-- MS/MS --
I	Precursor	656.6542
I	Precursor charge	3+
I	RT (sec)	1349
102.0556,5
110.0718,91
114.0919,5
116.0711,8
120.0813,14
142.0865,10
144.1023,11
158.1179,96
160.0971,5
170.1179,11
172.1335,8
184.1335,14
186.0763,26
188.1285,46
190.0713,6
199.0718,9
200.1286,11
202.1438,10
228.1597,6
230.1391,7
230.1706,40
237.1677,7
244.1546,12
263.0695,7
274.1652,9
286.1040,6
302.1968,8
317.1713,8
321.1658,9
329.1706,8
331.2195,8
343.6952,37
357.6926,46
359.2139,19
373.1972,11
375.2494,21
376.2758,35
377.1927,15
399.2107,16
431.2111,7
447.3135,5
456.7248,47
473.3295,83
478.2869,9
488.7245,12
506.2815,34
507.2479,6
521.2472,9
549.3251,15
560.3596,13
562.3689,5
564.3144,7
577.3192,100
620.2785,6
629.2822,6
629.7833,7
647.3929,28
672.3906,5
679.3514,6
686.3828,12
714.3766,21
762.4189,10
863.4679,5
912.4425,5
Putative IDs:
- [TMT6plex]-EFAHM[Oxidation]DETDSSPK[TMT6plex], probability 0.99
PTMs: a TMT 6/10/11-plex tag on the N-terminus, oxidation on M5 and a TMT 6/10/11-plex tag on K13; Calculated monoisotopic mass: 1966.9348 Da; Share of listed intensity explained: 54%; Bonds covered: 12 of 12; Measured neutral mass: 1966.941 Da; Order not fixed by the main ion series: none
Peak identities:
* 102.0556 = immonium E
* 110.0718 = immonium H
* 120.0813 = immonium F
* 230.1706 = cleaved tag
* 237.1677 = y2^2
* 263.0695 = int. M[Oxidation]D
* 331.2195 = a1
* 357.6926 = b4^2
* 359.2139 = b1
* 373.1972 = y5-NH3^2
* 376.2758 = y1
* 431.2111 = b5^2
* 473.3295 = y2
* 478.2869 = a2
* 488.7245 = b6^2
* 506.2815 = b2
* 549.3251 = a3
* 560.3596 = y3
* 577.3192 = b3
* 647.3929 = y4
* 686.3828 = a4
* 714.3766 = b4
* 762.4189 = y5
* 863.4679 = y6
* 912.4425 = b6-CH4SO

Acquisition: Sample organism: Mus musculus. Conditions of this sample: strain: C57BL/6 background; material: tibialis anterior muscle; health: mixed: healthy and Duchenne muscular dystrophy models; time: 80 weeks of age; multiplexed genotypes: wild type, mdx, mdx52 (3 mice each); fraction: IEF fraction 31. Digestion enzyme: trypsin. MS2 spectra: HCD, acquired on Q Exactive.